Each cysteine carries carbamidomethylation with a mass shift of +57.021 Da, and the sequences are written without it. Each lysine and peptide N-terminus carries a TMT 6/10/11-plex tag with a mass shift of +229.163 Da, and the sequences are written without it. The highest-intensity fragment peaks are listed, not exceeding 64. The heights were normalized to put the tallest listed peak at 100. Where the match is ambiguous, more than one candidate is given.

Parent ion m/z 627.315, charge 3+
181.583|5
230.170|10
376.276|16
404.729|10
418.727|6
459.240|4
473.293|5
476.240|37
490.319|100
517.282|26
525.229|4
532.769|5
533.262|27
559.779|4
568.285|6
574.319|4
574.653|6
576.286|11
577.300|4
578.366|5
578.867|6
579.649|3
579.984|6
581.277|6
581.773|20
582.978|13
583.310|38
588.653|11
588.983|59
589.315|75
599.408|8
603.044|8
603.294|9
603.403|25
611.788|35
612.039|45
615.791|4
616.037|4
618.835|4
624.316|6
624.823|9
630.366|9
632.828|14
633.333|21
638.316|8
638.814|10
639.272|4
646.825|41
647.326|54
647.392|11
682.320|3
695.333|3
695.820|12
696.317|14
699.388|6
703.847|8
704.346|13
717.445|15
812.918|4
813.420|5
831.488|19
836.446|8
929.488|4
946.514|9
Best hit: SAELS(ph)HDNNINK (confident)
PTMs: phosphorylation on S5
Formula: C70[13C]8H129N20[15N]2O29P
Explained intensity: 47%
Bonds covered: 8 of 11
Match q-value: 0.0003
Source protein: Uncharacterized protein (PF3D7_1356100, Q8IDE1)
Position in protein: 708-719
Neutral mass: 1878.923 Da
Order not fixed by the main ion series: S1-E3, S5-H6
Labelled peaks:
m/z 230.17: whole tag
m/z 376.28: y1
m/z 418.73: b6-H3PO4++
m/z 473.29: y2-NH3
m/z 476.24: b7-H3PO4++
m/z 490.32: y2
m/z 517.28: b3
m/z 525.23: b7++
m/z 533.26: b8-H3PO4++
m/z 603.40: y3
m/z 630.37: b4
m/z 639.27: b9++
m/z 646.83: b10-H3PO4++
m/z 647.33: b10-H3PO4++ 13C
m/z 695.82: b10++
m/z 696.32: b10++ 13C
m/z 699.39: b5-H3PO4
m/z 703.85: b11-H3PO4++
m/z 717.45: y4
m/z 831.49: y5
m/z 836.45: b6-H3PO4
m/z 929.49: y6-NH3
m/z 946.51: y6

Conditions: Material from Plasmodium falciparum 3D7 was analysed. Proteins were proteolysed with trypsin. Instrument and fragmentation method: Orbitrap Eclipse, CID.